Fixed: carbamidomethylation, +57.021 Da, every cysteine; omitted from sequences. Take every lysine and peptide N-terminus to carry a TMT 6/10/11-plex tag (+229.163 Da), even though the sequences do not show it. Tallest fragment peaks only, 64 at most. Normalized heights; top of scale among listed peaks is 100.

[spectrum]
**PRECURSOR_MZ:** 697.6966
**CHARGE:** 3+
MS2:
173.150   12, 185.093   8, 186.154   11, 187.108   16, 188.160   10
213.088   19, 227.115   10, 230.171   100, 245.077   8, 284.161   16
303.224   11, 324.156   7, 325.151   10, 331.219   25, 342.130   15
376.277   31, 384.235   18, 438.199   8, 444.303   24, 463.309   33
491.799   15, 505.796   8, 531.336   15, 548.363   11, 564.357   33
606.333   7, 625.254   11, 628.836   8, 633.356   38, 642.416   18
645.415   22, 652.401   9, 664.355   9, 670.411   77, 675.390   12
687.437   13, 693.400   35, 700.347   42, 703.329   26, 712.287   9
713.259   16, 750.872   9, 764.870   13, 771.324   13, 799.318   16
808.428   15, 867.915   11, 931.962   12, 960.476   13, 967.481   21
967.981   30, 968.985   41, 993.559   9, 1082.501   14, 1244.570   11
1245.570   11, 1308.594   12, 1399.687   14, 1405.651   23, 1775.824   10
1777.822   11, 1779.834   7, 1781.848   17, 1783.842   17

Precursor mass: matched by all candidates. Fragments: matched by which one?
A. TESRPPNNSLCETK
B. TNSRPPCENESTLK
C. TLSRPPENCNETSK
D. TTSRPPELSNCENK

Candidate C. How many b and y ions match? 2 for A, 2 for B, 10 for C and 3 for D.

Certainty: 90%
Peak labels: 230.17 is cleaved tag, 670.41 is b4-NH3, 693.40 is y4, 463.31 is y2, 564.36 is y3, 376.28 is y1, 331.22 is b1, 444.30 is b2, 967.48 is y6, 384.24 is b5-NH3(2+), 531.34 is b3, 687.44 is b4, 675.39 is y4-H2O, 303.22 is a1, 993.56 is b7-NH3, 505.80 is b7(2+), 438.20 is int(PPEN), 324.16 is int(PPE)